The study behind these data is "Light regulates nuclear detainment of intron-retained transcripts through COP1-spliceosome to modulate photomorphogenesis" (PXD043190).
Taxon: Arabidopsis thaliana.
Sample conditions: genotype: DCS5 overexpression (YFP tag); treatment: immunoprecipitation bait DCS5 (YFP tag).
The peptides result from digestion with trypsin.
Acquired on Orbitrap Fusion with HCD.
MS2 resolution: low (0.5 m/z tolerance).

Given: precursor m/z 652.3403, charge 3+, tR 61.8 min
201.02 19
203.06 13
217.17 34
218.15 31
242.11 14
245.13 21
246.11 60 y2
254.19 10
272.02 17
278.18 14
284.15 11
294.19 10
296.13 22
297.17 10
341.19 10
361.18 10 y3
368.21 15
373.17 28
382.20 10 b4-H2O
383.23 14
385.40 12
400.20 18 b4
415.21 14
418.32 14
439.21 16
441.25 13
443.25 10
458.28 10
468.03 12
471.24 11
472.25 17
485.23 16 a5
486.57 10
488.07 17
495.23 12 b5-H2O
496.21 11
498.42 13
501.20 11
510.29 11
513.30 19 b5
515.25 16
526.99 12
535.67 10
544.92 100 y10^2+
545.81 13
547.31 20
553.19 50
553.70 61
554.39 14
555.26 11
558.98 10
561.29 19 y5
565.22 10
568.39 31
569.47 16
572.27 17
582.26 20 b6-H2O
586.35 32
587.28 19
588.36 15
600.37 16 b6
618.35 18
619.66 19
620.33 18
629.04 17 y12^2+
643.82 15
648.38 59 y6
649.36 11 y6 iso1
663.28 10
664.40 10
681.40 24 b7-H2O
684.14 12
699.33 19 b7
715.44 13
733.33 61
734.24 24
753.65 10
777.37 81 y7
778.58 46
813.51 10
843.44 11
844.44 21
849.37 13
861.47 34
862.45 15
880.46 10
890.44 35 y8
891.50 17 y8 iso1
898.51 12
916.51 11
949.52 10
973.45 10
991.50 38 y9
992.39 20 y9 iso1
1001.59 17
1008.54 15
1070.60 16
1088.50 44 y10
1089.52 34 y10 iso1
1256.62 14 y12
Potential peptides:
  QAAELSVPAPTIESSLDAR (confidence 99%)
Mods: none; Chemical formula: C83H139N23O31; Monoisotopic mass: 1954.0007 Da; Error: -0.9 ppm; Protein: 6-phosphogluconate dehydrogenase, decarboxylating 2 (PGD2, Q9FWA3); Location: 275-293; Taxon: Arabidopsis thaliana; Precursor neutral mass: 1953.999 Da; Termini: one end was not made by the enzyme; Order not fixed by the main ion series: Q1-E4, P8-A9, S15-L16, A18-R19